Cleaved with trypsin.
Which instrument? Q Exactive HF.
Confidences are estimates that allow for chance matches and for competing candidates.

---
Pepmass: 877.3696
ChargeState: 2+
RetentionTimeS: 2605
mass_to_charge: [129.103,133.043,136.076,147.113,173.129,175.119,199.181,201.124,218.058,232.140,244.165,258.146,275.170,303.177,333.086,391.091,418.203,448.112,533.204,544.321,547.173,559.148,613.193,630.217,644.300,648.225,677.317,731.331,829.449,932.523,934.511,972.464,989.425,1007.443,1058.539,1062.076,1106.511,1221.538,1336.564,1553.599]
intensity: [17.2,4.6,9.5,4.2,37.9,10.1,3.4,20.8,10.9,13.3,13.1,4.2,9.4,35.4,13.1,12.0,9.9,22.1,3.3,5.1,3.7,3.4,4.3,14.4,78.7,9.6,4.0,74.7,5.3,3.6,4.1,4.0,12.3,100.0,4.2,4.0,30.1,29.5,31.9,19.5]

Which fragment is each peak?
175.119: y1
232.140: y2
303.177: y3
418.203: y4
644.300: y6
731.331: y7
1007.443: y9
1106.511: y10
1221.538: y11
1336.564: y12
201.124: b2
258.146: b3
533.204: b5
648.225: b6
989.425: y9-H2O
630.217: b6-H2O
173.129: a2
218.058: int(GC[Carbamidomethyl])
333.086: int(GC[Carbamidomethyl]D)
391.091: int(C[Carbamidomethyl]DD)
448.112: int(GC[Carbamidomethyl]DD)
133.043: Imm-C(cam)

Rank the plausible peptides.
SLGC[Carbamidomethyl]DDVEFSPEDAGR
P(correct): 0.99

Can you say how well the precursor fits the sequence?
Referenced to the computed m/z of 877.3703, the error is -0.8 ppm.

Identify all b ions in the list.
b2, b3, b5 and b6.

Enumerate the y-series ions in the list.
y1, y2, y3, y4, y6, y7, y9, y10, y11 and y12.

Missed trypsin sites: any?
None were missed.